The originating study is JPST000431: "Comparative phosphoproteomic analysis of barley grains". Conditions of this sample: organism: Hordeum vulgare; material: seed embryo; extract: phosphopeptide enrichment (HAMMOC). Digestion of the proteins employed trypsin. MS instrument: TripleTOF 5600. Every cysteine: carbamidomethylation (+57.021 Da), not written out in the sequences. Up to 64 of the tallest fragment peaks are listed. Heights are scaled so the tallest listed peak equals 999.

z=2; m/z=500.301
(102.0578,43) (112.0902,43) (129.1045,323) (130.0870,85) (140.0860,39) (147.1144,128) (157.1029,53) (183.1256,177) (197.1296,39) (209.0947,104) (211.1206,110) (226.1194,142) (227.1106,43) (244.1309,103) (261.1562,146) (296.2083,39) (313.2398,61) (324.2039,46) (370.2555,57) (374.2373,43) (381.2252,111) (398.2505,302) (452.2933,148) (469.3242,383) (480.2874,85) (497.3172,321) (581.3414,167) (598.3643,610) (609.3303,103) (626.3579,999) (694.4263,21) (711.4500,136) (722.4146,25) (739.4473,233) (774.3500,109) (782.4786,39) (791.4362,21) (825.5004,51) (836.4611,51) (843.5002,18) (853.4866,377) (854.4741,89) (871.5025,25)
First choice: RAIGVEINK, 99%
Modifications: none | Formula: C43H78N14O13 | Explained intensity: 73% | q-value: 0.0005 | Order taken from the database: A2-G4
Fragment ions:
147.11	y1
261.16	y2
374.24	y3
843.50	y8
398.25	b4
497.32	b5
626.36	b6
739.45	b7
853.49	b8
130.09	y1-NH3
244.13	y2-NH3
211.12	b2-NH3
324.20	b3-NH3
381.23	b4-NH3
480.29	b5-NH3
609.33	b6-NH3
722.41	b7-NH3
836.46	b8-NH3
313.24	a3
370.26	a4
469.32	a5
598.36	a6
711.45	a7